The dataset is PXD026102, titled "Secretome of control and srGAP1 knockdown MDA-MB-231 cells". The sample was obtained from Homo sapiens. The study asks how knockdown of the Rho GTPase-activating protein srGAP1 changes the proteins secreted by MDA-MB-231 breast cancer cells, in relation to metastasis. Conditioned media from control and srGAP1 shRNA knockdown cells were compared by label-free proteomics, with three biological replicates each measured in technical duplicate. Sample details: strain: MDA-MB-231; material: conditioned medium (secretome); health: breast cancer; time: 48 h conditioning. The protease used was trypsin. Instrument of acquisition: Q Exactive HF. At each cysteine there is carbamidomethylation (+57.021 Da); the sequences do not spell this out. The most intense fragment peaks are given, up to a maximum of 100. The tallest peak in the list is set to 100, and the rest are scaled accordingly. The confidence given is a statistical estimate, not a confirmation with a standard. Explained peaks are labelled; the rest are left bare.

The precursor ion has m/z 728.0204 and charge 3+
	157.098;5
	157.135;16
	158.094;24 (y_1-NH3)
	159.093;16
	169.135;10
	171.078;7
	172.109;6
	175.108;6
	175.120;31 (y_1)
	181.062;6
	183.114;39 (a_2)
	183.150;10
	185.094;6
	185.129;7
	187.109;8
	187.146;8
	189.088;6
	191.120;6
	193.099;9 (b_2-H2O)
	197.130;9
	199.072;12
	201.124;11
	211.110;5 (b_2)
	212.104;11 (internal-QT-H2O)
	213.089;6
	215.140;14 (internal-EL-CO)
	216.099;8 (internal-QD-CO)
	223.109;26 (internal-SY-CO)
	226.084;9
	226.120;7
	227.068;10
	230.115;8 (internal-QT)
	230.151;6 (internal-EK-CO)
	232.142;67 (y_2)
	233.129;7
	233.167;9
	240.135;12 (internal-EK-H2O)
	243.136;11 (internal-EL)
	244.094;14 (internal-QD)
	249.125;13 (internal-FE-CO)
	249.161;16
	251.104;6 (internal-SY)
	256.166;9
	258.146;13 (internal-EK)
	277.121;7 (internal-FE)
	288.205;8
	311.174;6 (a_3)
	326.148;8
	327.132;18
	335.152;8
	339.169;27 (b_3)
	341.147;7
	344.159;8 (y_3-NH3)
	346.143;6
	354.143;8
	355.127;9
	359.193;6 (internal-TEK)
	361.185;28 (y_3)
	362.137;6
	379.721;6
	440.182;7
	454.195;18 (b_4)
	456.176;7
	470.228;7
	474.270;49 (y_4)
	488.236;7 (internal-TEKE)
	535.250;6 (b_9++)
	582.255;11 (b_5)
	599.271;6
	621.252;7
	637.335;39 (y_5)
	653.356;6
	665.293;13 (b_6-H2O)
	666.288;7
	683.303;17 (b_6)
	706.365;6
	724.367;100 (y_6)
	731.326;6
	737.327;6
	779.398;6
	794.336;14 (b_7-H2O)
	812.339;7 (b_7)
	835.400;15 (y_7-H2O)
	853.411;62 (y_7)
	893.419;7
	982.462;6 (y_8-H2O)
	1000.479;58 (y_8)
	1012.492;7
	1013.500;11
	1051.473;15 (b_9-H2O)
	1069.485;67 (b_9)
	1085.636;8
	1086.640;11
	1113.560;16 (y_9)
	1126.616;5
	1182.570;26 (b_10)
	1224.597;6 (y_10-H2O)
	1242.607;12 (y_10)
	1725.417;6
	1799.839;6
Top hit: (pyro)-QVQDQTEKELFESYIEGR (prob. 99%)
Modified residues: cyclisation to pyroglutamate on the N-terminus
Calculated monoisotopic mass: 2181.0226 Da
Precursor mass error: +7.7 ppm
Matched intensity: 69%
Bonds covered: 16 of 17
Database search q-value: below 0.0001
Taxon: Bos taurus